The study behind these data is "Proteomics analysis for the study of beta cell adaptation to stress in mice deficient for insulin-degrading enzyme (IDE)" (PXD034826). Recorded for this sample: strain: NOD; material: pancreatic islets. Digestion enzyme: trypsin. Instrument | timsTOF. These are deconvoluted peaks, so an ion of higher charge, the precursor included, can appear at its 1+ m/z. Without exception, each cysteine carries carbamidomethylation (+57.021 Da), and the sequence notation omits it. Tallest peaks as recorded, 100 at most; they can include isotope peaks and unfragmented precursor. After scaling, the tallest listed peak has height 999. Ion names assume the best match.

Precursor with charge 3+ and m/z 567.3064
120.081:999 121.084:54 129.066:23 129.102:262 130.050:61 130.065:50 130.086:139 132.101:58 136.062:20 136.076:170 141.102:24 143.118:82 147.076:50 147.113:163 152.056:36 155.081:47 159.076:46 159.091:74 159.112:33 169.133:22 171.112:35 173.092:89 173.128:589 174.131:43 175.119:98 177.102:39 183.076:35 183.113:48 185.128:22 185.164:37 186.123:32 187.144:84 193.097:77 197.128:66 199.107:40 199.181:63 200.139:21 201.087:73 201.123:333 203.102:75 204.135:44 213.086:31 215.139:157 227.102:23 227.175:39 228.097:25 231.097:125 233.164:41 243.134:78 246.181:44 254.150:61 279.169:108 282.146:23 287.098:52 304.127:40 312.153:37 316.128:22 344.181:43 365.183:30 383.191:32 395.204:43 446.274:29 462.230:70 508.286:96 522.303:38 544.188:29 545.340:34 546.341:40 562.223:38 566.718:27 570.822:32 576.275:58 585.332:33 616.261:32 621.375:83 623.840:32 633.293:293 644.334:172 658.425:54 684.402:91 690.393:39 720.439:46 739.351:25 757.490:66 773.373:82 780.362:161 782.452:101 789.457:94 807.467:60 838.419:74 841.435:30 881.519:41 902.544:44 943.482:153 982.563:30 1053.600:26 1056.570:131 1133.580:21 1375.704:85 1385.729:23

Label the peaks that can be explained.
147.113 y1
462.230 y5
576.275 y6
633.293 y7
780.362 y8
201.123 b2
395.204 b4
508.286 b5
621.375 b6
720.439 b7
807.467 b8
129.102 y1-H2O
130.086 y1-NH3
183.113 b2-H2O
789.457 b8-H2O
902.544 b9-H2O
173.128 a2
159.076 internal TG
199.181 internal IL-CO
227.175 internal IL
316.128 internal GGNS
120.081 immonium F
121.084 immonium F M+1
174.131 a2 M+1

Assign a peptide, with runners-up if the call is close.
VTGHILVSLFGNGGNSK
Assignment confidence: 0.99

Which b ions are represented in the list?
b2, b4, b5, b6, b7 and b8.